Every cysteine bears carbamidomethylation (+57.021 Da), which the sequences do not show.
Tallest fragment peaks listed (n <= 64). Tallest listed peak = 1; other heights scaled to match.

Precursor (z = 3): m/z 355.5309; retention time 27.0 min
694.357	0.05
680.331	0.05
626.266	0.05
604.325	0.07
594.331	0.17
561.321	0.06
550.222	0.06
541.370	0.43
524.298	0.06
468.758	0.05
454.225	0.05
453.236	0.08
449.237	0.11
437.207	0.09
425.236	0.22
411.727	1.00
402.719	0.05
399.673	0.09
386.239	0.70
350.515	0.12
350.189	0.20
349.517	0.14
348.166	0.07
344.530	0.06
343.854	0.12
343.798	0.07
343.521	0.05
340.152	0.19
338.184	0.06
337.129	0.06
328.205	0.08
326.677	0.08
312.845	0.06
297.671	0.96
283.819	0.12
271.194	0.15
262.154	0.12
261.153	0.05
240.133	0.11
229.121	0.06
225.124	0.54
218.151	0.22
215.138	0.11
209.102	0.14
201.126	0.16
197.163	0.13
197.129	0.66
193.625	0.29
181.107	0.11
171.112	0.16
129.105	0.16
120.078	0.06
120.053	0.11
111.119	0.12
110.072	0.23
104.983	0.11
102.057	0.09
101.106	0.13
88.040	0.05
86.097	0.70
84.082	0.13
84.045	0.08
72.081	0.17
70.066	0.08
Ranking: {"ELDIAHPAAK": "very high"}
Modifications: none | Elemental formula: C47H77N13O15 | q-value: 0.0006
Fragment annotation:
694.357	0.05 (?)
680.331	0.05 (?)
626.266	0.05 (?)
604.325	0.07 (?)
594.331	0.17 (y6)
561.321	0.06 (?)
550.222	0.06 (?)
541.370	0.43 (?)
524.298	0.06 (?)
468.758	0.05 (?)
454.225	0.05 (?)
453.236	0.08 (b4-H2O)
449.237	0.11 (?)
437.207	0.09 (?)
425.236	0.22 (?)
411.727	1.00 (y8^2)
402.719	0.05 (y8-H2O^2)
399.673	0.09 (?)
386.239	0.70 (y4)
350.515	0.12 (?)
350.189	0.20 (?)
349.517	0.14 (?)
348.166	0.07 (?)
344.530	0.06 (?)
343.854	0.12 (?)
343.798	0.07 (?)
343.521	0.05 (?)
340.152	0.19 (b3-H2O)
338.184	0.06 (?)
337.129	0.06 (?)
328.205	0.08 (?)
326.677	0.08 (?)
312.845	0.06 (?)
297.671	0.96 (y6^2)
283.819	0.12 (?)
271.194	0.15 (?)
262.154	0.12 (y5^2)
261.153	0.05 (?)
240.133	0.11 (int PAA)
229.121	0.06 (int LD)
225.124	0.54 (b2-H2O)
218.151	0.22 (y2)
215.138	0.11 (a2)
209.102	0.14 (int AH)
201.126	0.16 (y2-NH3)
197.163	0.13 (?)
197.129	0.66 (?)
193.625	0.29 (y4^2)
181.107	0.11 (int AH-CO)
171.112	0.16 (?)
129.105	0.16 (?)
120.078	0.06 (?)
120.053	0.11 (?)
111.119	0.12 (?)
110.072	0.23 (H immonium)
104.983	0.11 (?)
102.057	0.09 (a1)
101.106	0.13 (?)
88.040	0.05 (D immonium)
86.097	0.70 (L/I immonium)
84.082	0.13 (K-NH3 immonium)
84.045	0.08 (E-H2O immonium)
72.081	0.17 (?)
70.066	0.08 (P immonium)

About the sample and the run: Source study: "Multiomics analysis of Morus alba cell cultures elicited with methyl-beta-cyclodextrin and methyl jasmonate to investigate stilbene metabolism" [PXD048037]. Origin (species): Morus alba. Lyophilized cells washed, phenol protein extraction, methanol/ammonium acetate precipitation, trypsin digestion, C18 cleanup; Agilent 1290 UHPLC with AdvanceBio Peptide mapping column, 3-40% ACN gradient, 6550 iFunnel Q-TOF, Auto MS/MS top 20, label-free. Sample conditions: material: suspension culture cells; extract: total protein, phenol extraction, tryptic digest; time: 48 h. The sample was digested using trypsin. The instrument was 6550 iFunnel Q-TOF LC/MS, and the fragmentation method was CID.